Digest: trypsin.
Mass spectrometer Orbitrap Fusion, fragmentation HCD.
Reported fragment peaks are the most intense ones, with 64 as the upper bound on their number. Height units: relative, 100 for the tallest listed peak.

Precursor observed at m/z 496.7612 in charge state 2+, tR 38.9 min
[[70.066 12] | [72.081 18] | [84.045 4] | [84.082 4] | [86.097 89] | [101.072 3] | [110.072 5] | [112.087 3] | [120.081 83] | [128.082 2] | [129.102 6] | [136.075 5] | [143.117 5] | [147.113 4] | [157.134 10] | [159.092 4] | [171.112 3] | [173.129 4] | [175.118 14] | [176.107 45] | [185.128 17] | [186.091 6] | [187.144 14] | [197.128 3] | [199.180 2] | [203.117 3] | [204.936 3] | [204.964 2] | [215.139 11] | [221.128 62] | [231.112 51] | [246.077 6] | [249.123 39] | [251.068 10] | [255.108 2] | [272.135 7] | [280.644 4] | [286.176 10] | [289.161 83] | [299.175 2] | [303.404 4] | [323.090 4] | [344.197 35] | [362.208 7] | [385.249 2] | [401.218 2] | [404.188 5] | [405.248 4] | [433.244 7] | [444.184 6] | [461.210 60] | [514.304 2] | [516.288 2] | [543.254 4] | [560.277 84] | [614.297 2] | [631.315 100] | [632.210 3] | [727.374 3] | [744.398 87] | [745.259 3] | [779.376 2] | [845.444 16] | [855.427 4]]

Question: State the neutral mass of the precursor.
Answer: Neutral mass = 2 × (m/z − 1.00728) = 991.508 Da.

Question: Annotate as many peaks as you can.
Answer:
mz,ion
175.12,y1
289.16,y2
404.19,y3
461.21,y4
560.28,y5
280.64,y5++
631.32,y6
744.40,y7
845.44,y8
249.12,b2
362.21,b3
433.24,b4
272.14,y2-NH3
444.18,y4-NH3
543.25,y5-NH3
727.37,y7-NH3
344.20,b3-H2O
514.30,b5-H2O
221.13,a2
405.25,a4
143.12,internal AV-CO
157.13,internal LA-CO
171.11,internal AV
185.13,internal LA
187.14,internal TL-CO
197.13,internal TL-H2O
215.14,internal TL
286.18,internal TLA
72.08,imm(V)
86.10,imm(L/I)
112.09,imm(R-NH3)
120.08,imm(F)

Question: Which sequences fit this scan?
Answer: FTLAVGDNR (0.99)